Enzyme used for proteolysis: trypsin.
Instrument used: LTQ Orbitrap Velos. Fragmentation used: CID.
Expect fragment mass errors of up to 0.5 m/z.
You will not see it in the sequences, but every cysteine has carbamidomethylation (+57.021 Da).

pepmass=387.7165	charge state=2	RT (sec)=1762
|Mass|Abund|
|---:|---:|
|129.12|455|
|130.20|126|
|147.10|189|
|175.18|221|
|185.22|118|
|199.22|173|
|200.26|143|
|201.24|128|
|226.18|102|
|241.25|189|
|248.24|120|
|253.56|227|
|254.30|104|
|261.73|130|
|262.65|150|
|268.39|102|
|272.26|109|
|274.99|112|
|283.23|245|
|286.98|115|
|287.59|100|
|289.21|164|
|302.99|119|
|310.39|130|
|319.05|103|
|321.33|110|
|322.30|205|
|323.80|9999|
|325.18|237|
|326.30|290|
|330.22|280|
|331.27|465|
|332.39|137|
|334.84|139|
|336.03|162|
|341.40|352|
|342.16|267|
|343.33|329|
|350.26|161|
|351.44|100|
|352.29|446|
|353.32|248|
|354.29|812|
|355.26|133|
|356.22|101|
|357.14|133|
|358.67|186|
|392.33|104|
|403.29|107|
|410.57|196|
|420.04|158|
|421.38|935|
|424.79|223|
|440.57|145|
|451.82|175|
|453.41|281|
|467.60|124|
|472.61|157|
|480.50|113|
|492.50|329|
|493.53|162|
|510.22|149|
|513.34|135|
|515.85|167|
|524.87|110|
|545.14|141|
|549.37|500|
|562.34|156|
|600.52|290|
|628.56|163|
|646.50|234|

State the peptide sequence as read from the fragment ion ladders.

The 2+ precursor at m/z 387.7165 corresponds to a neutral mass of 773.418 Da.

y-ion series, C-terminus onward, starting at 19.018 (water plus a proton):
y1 175.18: +156.16 = R
y2 322.30: +147.12 = F
y3 421.38: +99.08 = V
y4 492.50: +71.12 = A
y5 549.37: +56.87 = G
y6 646.50: +97.13 = P
Taking the last y ion from MH+ leaves 127.93 = maybe K/Q, or A + G; order not shown

Starting from a proton (1.007), the b series reads from the N-terminus:
b? 129.12: +128.11 = maybe K/Q, or A + G; order not shown
b? 283.23: +154.11 = maybe G + P; order not shown
b? 354.29: +71.06 = A
b? 453.41: +99.12 = V
b? 600.52: +147.11 = F
Delta (MH+ - H2O - last b): 155.90 = R

Combined: [128.11]PGAVFR. These steps give only the mass of each gap.

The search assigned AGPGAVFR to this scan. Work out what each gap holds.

128.11: AG, 128.059 by calculation
The whole peptide comes to 773.418 Da, against 773.418 measured.

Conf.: secure
Identified fragments: 129.12 is b2, 175.18 is y1, 283.23 is b4, 322.30 is y2, 323.80 is y6++, 326.30 is a5, 352.29 is y7++, 354.29 is b5, 355.26 is b5 iso1, 421.38 is y3, 453.41 is b6, 492.50 is y4, 549.37 is y5, 600.52 is b7, 646.50 is y6